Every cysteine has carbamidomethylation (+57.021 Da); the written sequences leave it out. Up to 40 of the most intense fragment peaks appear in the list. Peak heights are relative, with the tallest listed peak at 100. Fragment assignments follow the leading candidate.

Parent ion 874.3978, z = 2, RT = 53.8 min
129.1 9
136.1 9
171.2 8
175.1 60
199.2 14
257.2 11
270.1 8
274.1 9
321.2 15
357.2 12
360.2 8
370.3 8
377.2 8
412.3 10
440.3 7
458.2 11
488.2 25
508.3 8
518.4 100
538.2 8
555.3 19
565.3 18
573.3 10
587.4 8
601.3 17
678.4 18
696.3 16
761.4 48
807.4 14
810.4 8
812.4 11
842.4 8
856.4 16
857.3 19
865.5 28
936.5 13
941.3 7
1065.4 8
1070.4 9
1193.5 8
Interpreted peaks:
175.1	y1 +R
508.3	y4 +GLY
565.3	y5 +G
678.4	y6 +I
807.4	y7 +E
936.5	y8 +E
1065.4	y9 +E
1193.5	y10 +Q
761.4	y13^2 +GRD
440.3	b4
555.3	b5 +D
812.4	b7 +QE
941.3	b8 +E
1070.4	b9 +E
321.2	y2-17
538.2	b5-17
199.2	a2
865.5	precursor-18^2
136.1	Y immonium
Possible sequences:
* (pyro)-QDGRDQEEEIGGLYR, near certain
Modified residues: cyclisation to pyroglutamate on the N-terminus
Precursor error: +0.1 ppm
Share of listed intensity explained: 50%
From protein: Putative DNA-directed RNA polymerase beta subunit 4 (SPN3US_0240, G5DEY3)
Residues: 172-186
Organism: Salmonella phage
Order not shown by the fragments: Q1-D2, G3-R4, G12-Y14

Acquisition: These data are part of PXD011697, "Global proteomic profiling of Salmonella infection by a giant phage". Sampled organism(s): Salmonella phage SPN3US. Sample conditions: material: cells; medium: M9CA medium with glucose. Proteins were proteolysed with trypsin. Mass spectrometer used: Orbitrap Fusion Lumos. Low-resolution MS/MS; allow 0.5 m/z on fragment masses.